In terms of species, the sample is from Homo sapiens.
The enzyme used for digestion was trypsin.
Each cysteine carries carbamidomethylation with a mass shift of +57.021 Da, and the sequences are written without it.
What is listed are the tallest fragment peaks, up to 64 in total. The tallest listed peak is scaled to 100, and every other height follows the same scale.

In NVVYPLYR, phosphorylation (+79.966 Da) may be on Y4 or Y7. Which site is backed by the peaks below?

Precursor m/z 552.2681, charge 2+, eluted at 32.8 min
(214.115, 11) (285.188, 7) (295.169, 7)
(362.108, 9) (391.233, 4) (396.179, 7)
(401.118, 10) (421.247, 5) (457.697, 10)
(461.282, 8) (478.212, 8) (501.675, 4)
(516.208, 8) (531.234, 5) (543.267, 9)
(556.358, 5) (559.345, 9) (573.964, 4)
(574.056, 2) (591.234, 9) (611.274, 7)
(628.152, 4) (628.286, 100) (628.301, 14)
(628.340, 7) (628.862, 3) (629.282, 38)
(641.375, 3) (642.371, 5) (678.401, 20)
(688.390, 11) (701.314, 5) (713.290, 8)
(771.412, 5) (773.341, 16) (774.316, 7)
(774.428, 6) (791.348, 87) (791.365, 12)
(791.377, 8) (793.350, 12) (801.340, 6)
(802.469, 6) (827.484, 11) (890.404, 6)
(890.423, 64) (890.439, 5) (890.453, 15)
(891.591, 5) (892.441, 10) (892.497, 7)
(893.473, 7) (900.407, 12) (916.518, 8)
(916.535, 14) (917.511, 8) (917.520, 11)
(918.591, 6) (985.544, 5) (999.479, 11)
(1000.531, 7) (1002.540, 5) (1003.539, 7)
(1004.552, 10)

Y7 fits y3 at 531.234 and y4 at 628.286; the alternative, Y4, fails to. Y7 bears the modification, and the peptide is NVVYPLY(+79.97)R.

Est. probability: 99%
Peaks accounted for:
- 214.12: b2
- 285.19: a3
- 396.18: y5++
- 401.12: y2-NH3
- 531.23: y3
- 543.27: parent-H2O++
- 628.29: y4
- 774.32: y5-NH3
- 791.35: y5
- 890.42: y6